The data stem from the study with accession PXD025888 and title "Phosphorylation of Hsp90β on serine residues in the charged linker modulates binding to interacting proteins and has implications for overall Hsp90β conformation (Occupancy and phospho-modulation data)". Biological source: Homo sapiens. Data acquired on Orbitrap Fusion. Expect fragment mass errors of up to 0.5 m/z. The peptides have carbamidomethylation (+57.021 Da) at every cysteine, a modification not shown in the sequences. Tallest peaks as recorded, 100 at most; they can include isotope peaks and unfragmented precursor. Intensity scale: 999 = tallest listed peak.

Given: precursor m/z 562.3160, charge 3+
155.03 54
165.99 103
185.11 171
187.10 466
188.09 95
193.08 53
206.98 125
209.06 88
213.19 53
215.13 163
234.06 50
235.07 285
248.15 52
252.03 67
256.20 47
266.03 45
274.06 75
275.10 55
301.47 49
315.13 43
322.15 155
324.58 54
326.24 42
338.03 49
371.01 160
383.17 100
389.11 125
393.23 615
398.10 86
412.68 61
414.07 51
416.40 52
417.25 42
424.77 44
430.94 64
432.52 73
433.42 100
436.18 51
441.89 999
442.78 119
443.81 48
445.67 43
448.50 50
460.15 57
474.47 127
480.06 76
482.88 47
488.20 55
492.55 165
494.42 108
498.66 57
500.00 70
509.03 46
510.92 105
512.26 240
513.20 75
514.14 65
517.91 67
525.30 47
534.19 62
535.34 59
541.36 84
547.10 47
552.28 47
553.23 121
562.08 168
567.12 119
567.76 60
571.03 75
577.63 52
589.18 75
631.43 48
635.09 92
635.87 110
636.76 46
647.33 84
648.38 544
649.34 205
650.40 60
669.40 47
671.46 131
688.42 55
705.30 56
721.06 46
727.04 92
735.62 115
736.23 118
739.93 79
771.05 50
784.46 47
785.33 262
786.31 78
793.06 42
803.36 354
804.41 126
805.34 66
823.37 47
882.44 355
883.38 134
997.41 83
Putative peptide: TLEAHK(+8)DPHK(+8)EVVR(+10) (99%)
Modifications: a heavy SILAC label on K6, a heavy SILAC label on K10 and a heavy SILAC label on R14; Calculated mass: 1683.9267 Da; Bond coverage: 10 of 13; Protein's organism: Homo sapiens
Peak assignments:
- 185.11: y1
- 187.10: a2
- 215.13: b2
- 383.17: y3
- 393.23: y6++ or b7-H2O++
- 441.89: y7++
- 512.26: y4
- 513.20: y4 isotope
- 534.19: b5-H2O
- 552.28: b5
- 635.87: y10++
- 648.38: y5
- 649.34: y5 isotope
- 671.46: y11++
- 688.42: b6
- 727.04: y12-H2O++
- 736.23: y12++
- 785.33: b7-H2O or y6
- 803.36: b7
- 804.41: b7 isotope
- 882.44: y7
- 883.38: y7 isotope
- 997.41: y8